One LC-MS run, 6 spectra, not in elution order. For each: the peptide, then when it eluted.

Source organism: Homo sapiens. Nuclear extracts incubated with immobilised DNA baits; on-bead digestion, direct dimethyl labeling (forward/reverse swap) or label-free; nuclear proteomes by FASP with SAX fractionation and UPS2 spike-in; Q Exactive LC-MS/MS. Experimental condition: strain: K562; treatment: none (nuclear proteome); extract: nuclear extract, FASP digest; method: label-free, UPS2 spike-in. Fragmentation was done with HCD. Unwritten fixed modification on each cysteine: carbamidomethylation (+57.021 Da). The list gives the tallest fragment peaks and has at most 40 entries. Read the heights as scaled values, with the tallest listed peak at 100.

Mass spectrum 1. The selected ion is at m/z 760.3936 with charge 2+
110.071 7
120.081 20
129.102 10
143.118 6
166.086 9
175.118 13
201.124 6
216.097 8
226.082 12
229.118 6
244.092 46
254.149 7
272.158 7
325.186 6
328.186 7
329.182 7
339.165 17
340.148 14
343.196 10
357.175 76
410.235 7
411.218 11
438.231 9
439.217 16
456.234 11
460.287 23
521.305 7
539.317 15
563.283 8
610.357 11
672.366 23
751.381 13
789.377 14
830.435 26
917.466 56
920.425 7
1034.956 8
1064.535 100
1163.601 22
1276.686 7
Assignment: QDLVFSASPDATIR [confident]
Ion assignments:
F immonium 120.081
y(1) 175.118
internal DL-CO 201.124
a(2) 216.097
b(2)-H2O 226.082
internal DL 229.118
b(2) 244.092
internal DLV 328.186
a(3) 329.182
b(3)-H2O 339.165
b(3)-NH3 340.148
b(3) 357.175
b(4)-H2O 438.231
b(4)-NH3 439.217
y(4) 460.287
y(6) 672.366
precursor-H2O²⁺ 751.381
y(8) 830.435
y(9) 917.466
y(10) 1064.535
y(11) 1163.601
y(12) 1276.686
Eluted at 133.4 min

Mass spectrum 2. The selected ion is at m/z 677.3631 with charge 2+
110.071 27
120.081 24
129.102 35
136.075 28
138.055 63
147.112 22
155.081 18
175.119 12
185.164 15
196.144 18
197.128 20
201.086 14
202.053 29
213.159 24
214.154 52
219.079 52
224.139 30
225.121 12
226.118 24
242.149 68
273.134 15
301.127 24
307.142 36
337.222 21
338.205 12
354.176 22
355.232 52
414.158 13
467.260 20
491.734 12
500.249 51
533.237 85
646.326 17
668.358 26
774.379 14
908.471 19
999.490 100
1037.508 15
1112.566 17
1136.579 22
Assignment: QLLPQQLPECK [confident]
Ion assignments:
y(1)-H2O 129.102
y(1) 147.112
a(2) 214.154
b(2)-H2O 224.139
b(2)-NH3 225.121
internal PQ 226.118
b(2) 242.149
y(2) 307.142
b(3)-H2O 337.222
b(3)-NH3 338.205
internal PQQ 354.176
b(3) 355.232
internal LPQQ 467.260
y(8)-NH3²⁺ 491.734
y(8)²⁺ 500.249
y(4) 533.237
y(5) 646.326
precursor-H2O²⁺ 668.358
y(6) 774.379
y(8) 999.490
y(9) 1112.566
Eluted at 108.5 min

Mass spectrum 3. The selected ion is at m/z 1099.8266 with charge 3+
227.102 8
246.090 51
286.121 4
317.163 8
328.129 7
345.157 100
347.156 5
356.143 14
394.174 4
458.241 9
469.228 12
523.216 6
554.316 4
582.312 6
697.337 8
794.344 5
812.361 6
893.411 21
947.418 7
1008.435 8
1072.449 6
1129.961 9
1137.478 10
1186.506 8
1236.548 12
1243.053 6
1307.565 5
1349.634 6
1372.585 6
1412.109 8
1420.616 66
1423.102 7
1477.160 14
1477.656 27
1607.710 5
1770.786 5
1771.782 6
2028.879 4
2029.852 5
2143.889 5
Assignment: NMVLPEELLDDEEYEEIVEDVRDECSK [confident]
Ion assignments:
internal PE 227.102
b(2) 246.090
a(3) 317.163
b(3)-NH3 328.129
b(3) 345.157
internal PEE 356.143
y(3) 394.174
b(4) 458.241
internal LPEE 469.228
y(4) 523.216
internal PEELL 582.312
internal PEELLD 697.337
y(6) 794.344
y(7) 893.411
y(8) 1008.435
y(17)²⁺ 1072.449
y(18)²⁺ 1129.961
y(9) 1137.478
y(19)²⁺ 1186.506
y(10) 1236.548
y(20)²⁺ 1243.053
y(21)²⁺ 1307.565
y(11) 1349.634
y(23)-NH3²⁺ 1412.109
y(23)²⁺ 1420.616
y(24)²⁺ 1477.160
y(24)²⁺+i 1477.656
y(13) 1607.710
y(14) 1770.786
y(14)+i 1771.782
y(16) 2028.879
y(17) 2143.889
Eluted at 223.7 min

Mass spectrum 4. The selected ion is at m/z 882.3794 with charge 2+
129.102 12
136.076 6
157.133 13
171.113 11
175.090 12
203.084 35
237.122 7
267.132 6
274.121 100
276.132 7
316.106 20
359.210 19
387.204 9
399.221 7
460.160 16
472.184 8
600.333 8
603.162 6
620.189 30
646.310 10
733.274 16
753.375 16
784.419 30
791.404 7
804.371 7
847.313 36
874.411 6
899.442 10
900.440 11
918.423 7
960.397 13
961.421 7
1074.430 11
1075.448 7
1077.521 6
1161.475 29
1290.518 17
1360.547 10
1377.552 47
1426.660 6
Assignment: MAAISESNINLCGSHC [confident]
Ion assignments:
a(2) 175.090
b(2) 203.084
b(3) 274.121
y(2) 316.106
a(4) 359.210
b(4) 387.204
y(4) 460.160
y(8)-NH3²⁺ 472.184
y(5) 620.189
y(6) 733.274
y(7) 847.313
y(8) 960.397
y(9) 1074.430
y(10) 1161.475
y(11) 1290.518
y(12) 1377.552
Eluted at 115.8 min

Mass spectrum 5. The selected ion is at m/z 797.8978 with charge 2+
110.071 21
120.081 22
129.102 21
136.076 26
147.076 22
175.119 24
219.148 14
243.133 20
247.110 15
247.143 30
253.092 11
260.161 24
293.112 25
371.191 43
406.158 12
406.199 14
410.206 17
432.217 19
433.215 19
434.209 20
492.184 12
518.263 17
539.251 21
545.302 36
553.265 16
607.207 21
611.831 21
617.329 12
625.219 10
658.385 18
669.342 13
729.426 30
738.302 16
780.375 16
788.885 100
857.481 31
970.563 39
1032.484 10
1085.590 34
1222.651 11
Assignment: EQDHDLQAILQER [confident]
Ion assignments:
H immonium 110.071
y(1) 175.119
internal DH 253.092
internal LQE 371.191
y(3) 432.217
b(4)-H2O 492.184
y(4) 545.302
b(5)-H2O 607.207
y(10)²⁺ 611.831
b(5) 625.219
y(5) 658.385
y(11)²⁺ 669.342
y(6) 729.426
b(6) 738.302
precursor-H2O²⁺ 788.885
y(7) 857.481
y(8) 970.563
y(9) 1085.590
y(10) 1222.651
Eluted at 119.3 min

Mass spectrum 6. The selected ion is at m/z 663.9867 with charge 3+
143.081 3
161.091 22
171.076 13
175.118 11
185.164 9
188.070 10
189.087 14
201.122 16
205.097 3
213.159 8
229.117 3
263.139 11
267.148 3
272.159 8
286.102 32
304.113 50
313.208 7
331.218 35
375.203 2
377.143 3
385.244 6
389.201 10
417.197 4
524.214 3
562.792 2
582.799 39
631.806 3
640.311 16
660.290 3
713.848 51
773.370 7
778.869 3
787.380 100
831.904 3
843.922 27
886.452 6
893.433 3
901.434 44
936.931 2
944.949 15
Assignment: TSDIFFDNFIICADRR [confident]
Ion assignments:
a(2) 161.091
b(2)-H2O 171.076
y(1) 175.118
b(2) 189.087
internal DI-CO 201.122
internal DI 229.117
b(3)-H2O 286.102
b(3) 304.113
y(2)-H2O 313.208
y(2) 331.218
internal NFI 375.203
internal FDN 377.143
a(4) 389.201
b(4) 417.197
internal FFDN 524.214
y(9)²⁺ 582.799
y(10)²⁺ 640.311
y(5)-NH3 660.290
y(11)²⁺ 713.848
y(6)-NH3 773.370
y(12)-NH3²⁺ 778.869
y(12)²⁺ 787.380
y(13)²⁺ 843.922
y(7)-NH3 886.452
y(14)²⁺ 901.434
y(15)²⁺ 944.949
Eluted at 197.6 min